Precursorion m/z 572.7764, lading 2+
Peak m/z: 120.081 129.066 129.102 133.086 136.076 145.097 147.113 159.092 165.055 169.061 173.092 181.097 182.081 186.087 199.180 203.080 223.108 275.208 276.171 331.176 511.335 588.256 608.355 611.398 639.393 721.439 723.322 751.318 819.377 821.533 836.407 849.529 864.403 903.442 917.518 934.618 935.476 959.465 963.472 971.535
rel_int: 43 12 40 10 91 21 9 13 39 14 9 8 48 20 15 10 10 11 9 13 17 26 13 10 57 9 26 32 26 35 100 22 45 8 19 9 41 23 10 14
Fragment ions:
182.08	y1 +Y
959.47	y7
186.09	b2 +GQ
588.26	b5 +MDR
751.32	b6 +Y
864.40	b7 +L
963.47	b8 +V
169.06	b2-17
723.32	a6
836.41	a7
935.48	a8
136.08	imm(Y)
Suggested sequence: GQMDRYLVY [secure, 99%]
Mods: none
Molecular formula: C51H77N13O15S
Calculated mass: 1143.5383 Da
Share of listed intensity explained: 48%
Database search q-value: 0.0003
Observed mass: 1143.538 Da
Residues whose order the peaks leave open: G1-Q2, M3-R5

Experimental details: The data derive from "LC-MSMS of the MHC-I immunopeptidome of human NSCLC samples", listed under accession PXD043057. Sample source (organism): Homo sapiens. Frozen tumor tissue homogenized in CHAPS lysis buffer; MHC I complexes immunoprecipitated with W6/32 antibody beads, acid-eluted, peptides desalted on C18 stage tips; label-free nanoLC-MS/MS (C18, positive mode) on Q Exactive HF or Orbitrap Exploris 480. Conditions of this sample: material: lung tumor tissue; clinical group: non-small cell lung carcinoma; extract: MHC class I immunoprecipitation (W6/32), eluted peptides. Digestion: none; peptides measured without protease treatment.